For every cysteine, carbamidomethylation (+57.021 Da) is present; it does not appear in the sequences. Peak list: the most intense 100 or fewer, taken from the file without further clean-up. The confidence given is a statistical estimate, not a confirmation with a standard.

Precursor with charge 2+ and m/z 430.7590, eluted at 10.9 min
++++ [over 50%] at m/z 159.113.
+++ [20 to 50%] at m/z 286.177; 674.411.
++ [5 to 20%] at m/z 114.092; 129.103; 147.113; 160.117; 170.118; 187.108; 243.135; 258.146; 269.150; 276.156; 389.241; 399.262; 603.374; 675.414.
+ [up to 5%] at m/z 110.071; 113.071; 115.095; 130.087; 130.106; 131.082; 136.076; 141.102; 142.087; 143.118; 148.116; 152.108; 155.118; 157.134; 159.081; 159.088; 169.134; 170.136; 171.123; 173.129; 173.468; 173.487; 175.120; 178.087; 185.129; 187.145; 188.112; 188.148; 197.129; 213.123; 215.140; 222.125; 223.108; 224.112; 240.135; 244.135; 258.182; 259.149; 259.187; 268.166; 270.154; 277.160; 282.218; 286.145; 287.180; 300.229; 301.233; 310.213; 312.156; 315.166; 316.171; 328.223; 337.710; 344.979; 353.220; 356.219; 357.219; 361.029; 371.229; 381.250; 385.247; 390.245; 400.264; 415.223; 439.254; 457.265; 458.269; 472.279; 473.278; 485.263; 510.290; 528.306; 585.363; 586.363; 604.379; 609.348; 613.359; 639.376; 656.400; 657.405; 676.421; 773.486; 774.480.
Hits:
* SVAK[+86.0368]LEK, 90%
Formula: C38H69N9O13
Calculated mass: 859.5015 Da
Mass error: +2.3 ppm
Explained intensity: 82%
Bond coverage: 6 of 6
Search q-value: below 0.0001
Residues whose order the peaks leave open: none
Ion assignments: 147.113 y1, 276.156 y2, 389.241 y3, 603.374 y4, 674.411 y5, 337.710 y5^2, 773.486 y6, 187.108 b2, 258.146 b3, 472.279 b4, 585.363 b5, 129.103 y1-H2O, 130.087 y1-NH3, 371.229 y3-H2O, 656.400 y5-H2O, 240.135 b3-H2O, 159.113 a2, 215.140 LE-CO internal, 243.135 LE internal, 258.182 AK[+86.0368]-CO internal, 286.177 AK[+86.0368] internal, 300.229 K[+86.0368]L-CO internal, 328.223 K[+86.0368]L internal, 385.247 VAK[+86.0368] internal, 399.262 AK[+86.0368]L internal, 439.254 K[+86.0368]LE-H2O internal, 457.265 K[+86.0368]LE internal, 528.306 AK[+86.0368]LE internal, 130.106 y1-H2O iso1, 148.116 y1 iso1, 160.117 a2 iso1, 188.112 b2 iso1, 259.149 b3 iso1, 259.187 AK[+86.0368]-CO internal iso1, 277.160 y2 iso1, 287.180 AK[+86.0368] internal iso1, 301.233 K[+86.0368]L-CO internal iso1, 390.245 y3 iso1, 400.264 AK[+86.0368]L internal iso1, 458.269 K[+86.0368]LE internal iso1, 586.363 b5 iso1, 604.379 y4 iso1, 657.405 y5-H2O iso1, 675.414 y5 iso1, 676.421 y5 iso2

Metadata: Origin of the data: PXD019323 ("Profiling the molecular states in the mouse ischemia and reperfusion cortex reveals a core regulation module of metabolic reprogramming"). The material is from Mus musculus. Digestion: trypsin. Instrument: Q Exactive Plus (fragmentation by HCD).